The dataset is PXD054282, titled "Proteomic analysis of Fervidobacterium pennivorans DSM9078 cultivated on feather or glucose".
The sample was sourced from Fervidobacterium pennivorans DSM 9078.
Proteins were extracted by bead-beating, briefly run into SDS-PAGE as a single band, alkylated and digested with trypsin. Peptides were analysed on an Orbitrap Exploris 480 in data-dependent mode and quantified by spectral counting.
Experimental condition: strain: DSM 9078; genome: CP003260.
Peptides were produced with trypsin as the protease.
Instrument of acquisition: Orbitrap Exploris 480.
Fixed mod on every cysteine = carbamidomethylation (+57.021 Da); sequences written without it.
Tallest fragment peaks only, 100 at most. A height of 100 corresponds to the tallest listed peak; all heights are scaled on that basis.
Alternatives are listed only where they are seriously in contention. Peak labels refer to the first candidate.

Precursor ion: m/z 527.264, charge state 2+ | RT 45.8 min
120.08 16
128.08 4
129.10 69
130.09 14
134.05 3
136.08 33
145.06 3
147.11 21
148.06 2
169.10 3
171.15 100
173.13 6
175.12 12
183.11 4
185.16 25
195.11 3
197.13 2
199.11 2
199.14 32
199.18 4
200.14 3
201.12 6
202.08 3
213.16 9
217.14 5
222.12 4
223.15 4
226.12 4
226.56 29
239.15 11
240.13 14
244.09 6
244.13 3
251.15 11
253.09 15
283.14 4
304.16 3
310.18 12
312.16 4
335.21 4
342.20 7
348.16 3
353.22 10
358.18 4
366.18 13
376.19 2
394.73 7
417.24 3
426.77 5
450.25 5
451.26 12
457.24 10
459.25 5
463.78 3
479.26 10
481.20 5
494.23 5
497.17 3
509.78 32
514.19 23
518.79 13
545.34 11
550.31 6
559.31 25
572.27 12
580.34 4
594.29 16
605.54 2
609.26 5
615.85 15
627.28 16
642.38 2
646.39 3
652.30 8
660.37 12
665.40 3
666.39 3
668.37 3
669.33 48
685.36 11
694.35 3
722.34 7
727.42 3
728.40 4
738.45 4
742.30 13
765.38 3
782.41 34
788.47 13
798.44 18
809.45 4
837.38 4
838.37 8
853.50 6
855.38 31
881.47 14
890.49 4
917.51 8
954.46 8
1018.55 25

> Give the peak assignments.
{"134.05": "y1", "514.19": "y4", "627.28": "y5", "742.30": "y6", "855.38": "y7", "954.46": "y8", "199.14": "b2", "244.09": "y2-H2O", "497.17": "y4-NH3", "609.26": "y5-H2O", "837.38": "y7-H2O", "838.37": "y7-NH3", "171.15": "a2", "342.20": "internal LDL", "366.18": "internal DLH", "479.26": "internal LDLH", "494.23": "internal LHDQ", "200.14": "b2 13C"}

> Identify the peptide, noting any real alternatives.
VVLDLHDQD
Est. probability: 0.99

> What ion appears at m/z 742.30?
Peak m/z 742.30 -> y6: the last 6 residues (DLHDQD), charge 1+.

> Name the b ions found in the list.
b2.

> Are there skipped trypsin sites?
None were missed.